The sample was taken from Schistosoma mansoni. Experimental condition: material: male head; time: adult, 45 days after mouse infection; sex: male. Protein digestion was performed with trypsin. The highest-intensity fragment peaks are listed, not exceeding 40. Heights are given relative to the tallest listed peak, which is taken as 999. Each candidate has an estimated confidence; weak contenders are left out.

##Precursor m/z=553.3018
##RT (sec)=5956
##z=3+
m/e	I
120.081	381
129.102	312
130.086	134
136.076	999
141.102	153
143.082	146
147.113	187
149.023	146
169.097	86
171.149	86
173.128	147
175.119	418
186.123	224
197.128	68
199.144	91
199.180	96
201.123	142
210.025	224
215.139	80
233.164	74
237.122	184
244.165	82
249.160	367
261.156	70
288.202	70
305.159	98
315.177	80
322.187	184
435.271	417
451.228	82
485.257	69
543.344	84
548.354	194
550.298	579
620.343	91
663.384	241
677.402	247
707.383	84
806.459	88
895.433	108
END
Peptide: YIDKLYGSETLLSR (confidence 60%)
Measured neutral mass: 1656.884 Da
What each peak is: 136.076 imm(Y); 175.119 y1; 249.160 a2